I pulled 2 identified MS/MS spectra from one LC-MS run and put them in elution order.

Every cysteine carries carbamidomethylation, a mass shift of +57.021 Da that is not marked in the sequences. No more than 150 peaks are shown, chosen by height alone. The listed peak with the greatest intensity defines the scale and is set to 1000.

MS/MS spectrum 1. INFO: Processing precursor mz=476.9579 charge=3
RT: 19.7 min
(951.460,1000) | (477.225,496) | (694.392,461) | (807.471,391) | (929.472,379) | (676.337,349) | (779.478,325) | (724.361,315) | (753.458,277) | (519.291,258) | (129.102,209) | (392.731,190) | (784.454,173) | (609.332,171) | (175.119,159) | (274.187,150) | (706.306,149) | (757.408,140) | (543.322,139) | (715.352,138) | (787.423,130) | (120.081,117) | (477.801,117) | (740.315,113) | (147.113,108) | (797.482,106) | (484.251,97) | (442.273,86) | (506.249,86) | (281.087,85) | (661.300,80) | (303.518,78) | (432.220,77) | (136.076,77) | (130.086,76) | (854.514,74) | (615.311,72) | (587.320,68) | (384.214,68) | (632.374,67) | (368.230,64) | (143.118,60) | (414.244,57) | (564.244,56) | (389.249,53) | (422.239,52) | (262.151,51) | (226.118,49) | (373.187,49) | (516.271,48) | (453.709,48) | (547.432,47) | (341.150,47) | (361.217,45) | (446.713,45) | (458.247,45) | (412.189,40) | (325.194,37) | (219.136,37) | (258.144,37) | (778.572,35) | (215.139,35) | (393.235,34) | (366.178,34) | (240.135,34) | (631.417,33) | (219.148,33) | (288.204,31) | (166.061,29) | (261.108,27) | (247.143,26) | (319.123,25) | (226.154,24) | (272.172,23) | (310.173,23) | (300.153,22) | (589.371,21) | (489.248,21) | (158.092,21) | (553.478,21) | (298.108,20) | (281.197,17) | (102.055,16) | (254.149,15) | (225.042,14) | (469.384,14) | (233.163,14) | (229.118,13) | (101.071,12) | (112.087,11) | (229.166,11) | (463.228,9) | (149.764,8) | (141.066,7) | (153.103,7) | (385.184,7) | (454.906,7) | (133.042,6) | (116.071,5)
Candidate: LKEAINKLPFQK
Confidence: 90%
PTMs: none | Intensity explained: 15% | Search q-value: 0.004 | Organism: Chlamydomonas reinhardtii
Matched peaks: 779.478: b7-H2O; 519.291: y4; 129.102: y1-H2O; 120.081: immonium F; 147.113: y1; 797.482: b7; 130.086: y1-NH3; 632.374: y5; 422.239: y3; 258.144: y2-NH3; 102.055: immonium E; 101.071: immonium Q

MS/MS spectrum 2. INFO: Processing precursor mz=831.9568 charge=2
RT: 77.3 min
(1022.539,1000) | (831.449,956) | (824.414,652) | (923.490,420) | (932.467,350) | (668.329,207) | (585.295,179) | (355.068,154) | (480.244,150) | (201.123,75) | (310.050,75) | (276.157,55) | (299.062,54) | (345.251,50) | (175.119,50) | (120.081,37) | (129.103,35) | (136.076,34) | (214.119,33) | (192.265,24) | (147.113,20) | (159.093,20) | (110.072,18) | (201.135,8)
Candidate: SLVNNLVVGVSTGFEK
Confidence: 99%
PTMs: none | Intensity explained: 58% | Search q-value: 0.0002 | Organism: Chlamydomonas reinhardtii
Matched peaks: 1022.539: y10; 824.414: y8; 923.490: y9; 668.329: y6; 480.244: y4; 201.123: b2; 276.157: y2; 120.081: immonium F; 129.103: y1-H2O; 214.119: internal-VN; 147.113: y1

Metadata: The material is from Chlamydomonas reinhardtii. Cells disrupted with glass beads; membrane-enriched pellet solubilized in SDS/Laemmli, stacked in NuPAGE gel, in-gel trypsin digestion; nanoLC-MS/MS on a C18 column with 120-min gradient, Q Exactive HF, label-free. Proteins were subjected to digestion with trypsin. MS instrument: Q Exactive HF.